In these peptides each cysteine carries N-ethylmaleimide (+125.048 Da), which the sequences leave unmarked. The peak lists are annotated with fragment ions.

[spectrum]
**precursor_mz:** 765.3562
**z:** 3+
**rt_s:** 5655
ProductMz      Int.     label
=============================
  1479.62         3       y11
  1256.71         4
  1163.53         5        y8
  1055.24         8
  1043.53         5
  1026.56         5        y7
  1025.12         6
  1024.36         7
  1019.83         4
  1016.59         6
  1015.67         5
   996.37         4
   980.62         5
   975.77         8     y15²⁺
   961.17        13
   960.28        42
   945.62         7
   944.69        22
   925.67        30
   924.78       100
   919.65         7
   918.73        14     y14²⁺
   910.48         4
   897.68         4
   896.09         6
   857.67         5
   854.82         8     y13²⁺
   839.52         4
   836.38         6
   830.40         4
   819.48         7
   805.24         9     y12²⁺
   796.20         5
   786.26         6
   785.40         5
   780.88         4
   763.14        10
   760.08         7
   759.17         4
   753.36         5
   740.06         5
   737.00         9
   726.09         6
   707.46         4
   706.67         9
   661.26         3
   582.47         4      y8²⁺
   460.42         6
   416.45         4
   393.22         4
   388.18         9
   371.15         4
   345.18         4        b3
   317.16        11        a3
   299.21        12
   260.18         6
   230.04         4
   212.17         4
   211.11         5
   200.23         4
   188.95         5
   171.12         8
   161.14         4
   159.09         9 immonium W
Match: WGTIEVENTTHCEFAYLR (probable, 90%)
Modified residues: only the fixed ones | Molecular formula: C103H148N26O32S | Theoretical neutral mass: 2293.0474 Da | Error: -0.3 ppm | Share of listed intensity explained: 14% | Backbone bonds with an ion: 7 of 17 | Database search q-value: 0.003 | Residues the ladder does not order: W1-T3, N8-T10, C12-R18

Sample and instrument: The study's record names Homo sapiens and Mus musculus. Experimental condition: extract: in-gel tryptic digest. Digest: trypsin. The instrument in this experiment was Orbitrap Fusion Lumos; ions were fragmented by HCD. Fragment masses are of low resolution, good to about 0.5 m/z.